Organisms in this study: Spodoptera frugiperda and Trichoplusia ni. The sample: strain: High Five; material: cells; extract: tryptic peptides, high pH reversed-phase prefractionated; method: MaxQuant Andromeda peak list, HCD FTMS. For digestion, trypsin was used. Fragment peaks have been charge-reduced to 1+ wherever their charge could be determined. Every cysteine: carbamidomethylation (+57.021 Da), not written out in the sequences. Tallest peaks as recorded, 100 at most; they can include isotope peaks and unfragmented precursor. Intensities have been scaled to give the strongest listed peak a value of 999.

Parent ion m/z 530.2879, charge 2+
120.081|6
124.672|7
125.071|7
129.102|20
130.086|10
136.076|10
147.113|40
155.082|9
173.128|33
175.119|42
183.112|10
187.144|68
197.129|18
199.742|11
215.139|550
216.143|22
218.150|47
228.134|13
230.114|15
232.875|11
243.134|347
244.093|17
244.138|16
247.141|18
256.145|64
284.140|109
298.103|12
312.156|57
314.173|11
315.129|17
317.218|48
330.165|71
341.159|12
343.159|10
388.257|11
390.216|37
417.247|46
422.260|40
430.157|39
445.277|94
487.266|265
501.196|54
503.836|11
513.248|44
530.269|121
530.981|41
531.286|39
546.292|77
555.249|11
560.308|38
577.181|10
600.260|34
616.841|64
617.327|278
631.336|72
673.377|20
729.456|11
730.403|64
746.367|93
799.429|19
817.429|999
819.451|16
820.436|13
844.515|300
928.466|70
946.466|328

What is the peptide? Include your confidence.
#1 LESLAELER (confidence 0.99)

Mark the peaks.
y1	175.119
y3	417.247
y4	546.292
y5	617.327
y6	730.403
y7	817.429
y8	946.466
b2	243.134
b3	330.165
y7-H2O	799.429
y8-H2O	928.466
b3-H2O	312.156
a2	215.139
internal-LAE	314.173
a2+i	216.143
b2+i	244.138

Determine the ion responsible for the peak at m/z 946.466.
Ion: y8. m/z: 946.466. Corresponds to the last 8 residues (ESLAELER), charge 1+.

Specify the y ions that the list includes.
y1, y3, y4, y5, y6, y7 and y8.

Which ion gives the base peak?
mz=817.429; ion=y7; description=the last 7 residues (SLAELER), charge 1+